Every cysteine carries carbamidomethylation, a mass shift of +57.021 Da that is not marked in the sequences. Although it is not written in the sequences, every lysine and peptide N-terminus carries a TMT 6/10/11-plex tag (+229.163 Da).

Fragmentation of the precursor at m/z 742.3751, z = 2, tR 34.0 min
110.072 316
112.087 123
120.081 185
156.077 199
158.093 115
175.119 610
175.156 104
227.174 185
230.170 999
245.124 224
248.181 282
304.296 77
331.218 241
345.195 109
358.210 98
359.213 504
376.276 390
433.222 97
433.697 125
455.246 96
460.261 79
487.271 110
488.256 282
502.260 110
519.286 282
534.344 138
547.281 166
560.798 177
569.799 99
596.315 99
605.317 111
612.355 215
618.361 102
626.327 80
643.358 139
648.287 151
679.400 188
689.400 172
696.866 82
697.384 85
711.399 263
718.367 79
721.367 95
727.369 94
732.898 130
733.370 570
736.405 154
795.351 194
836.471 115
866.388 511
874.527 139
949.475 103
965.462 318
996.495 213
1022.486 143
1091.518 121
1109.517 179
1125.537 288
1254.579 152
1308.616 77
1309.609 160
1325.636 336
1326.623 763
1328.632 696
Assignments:
y1	175.119
y5	519.286
y6	618.361
y7	689.400
y7 2+	345.195
y8	836.471
y9	996.495
y10	1125.537
b1	359.213
b2	488.256
b3	648.287
b4	795.351
b5	866.388
b6	965.462
b7	1022.486
b8	1109.517
b10	1309.609
y1-NH3	158.093
y2-NH3	245.124
y3-NH3	358.210
y5-NH3	502.260
b8-H2O	1091.518
a1	331.218
a2	460.261
precursor-H2O 2+	733.370
imm. R-NH3	112.087
imm. F	120.081
cleaved tag	230.170
Interpretation: EECFAVGSLSR
Probability: 99%
Modified residues: only the fixed ones | Molecular formula: C60[13C]4H103N16[15N]O21S | Precursor neutral mass: 1482.736 Da | Order taken from the database: L9-S10

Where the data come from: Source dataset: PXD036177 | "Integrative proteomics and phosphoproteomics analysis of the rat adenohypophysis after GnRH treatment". In terms of species, the sample is from Rattus norvegicus. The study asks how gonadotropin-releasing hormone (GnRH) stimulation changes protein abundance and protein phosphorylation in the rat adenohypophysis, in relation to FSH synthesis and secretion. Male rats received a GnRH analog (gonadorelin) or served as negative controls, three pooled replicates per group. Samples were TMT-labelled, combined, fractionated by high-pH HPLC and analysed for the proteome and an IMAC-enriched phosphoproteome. The sample: material: adenohypophysis; multiplexed conditions: negative control and GnRH (gonadorelin) treated. For digestion, trypsin was used. Acquisition: HCD on Q Exactive HF.